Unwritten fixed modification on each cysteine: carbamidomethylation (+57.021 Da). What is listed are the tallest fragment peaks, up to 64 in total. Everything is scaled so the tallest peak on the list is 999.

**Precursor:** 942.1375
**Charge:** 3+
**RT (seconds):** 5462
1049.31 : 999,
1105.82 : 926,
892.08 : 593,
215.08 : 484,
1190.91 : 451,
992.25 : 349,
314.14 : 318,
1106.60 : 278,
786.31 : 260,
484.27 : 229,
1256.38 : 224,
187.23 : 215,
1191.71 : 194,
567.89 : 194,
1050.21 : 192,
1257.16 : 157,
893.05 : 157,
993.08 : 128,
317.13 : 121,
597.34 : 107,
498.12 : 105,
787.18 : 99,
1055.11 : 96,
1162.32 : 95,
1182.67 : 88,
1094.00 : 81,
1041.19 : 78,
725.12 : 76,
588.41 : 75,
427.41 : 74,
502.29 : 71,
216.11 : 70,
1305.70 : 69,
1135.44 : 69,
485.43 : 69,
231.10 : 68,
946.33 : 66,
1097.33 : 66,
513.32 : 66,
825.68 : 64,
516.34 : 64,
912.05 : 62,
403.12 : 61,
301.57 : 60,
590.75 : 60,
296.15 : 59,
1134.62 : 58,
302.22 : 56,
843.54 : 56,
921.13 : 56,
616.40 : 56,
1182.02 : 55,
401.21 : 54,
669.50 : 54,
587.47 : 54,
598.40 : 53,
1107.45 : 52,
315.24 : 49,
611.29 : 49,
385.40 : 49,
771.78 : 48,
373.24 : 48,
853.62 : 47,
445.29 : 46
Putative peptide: TLVMGILNVTPDSFSDGGRFEGVDAAR, 99%
Calculated monoisotopic mass: 2823.3861 Da
Precursor error: +1.6 ppm
Backbone bonds with an ion: 13 of 26
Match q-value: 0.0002
Measured neutral mass: 2823.391 Da
Order not shown by the fragments: T1-L2, V9-T10, S13-D16, G17-E21, G22-D24, A25-R27
Annotation: 317.13 (y3) | 588.41 (y6) | 1134.62 (y11) | 567.89 (y11 2+) | 786.31 (y15 2+) | 843.54 (y16 2+) | 892.08 (y17 2+) | 992.25 (y19 2+) | 1049.31 (y20 2+) | 1105.82 (y21 2+) | 1162.32 (y22 2+) | 1190.91 (y23 2+) | 1256.38 (y24 2+) | 1305.70 (y25 2+) | 215.08 (b2) | 314.14 (b3) | 445.29 (b4) | 502.29 (b5) | 513.32 (y5-H2O) | 296.15 (b3-H2O) | 484.27 (b5-H2O) | 597.34 (b6-H2O) | 187.23 (a2) | 485.43 (b5-H2O iso1) | 598.40 (b6-H2O iso1)

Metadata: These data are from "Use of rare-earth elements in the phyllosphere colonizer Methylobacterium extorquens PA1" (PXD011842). Material from Methylorubrum extorquens PA1 was analysed. Experimental condition: strain: PA1; material: bacterial cells. Protease used: trypsin. Spectra were recorded on Orbitrap Fusion using HCD fragmentation. Fragment m/z values are accurate only to about 0.5.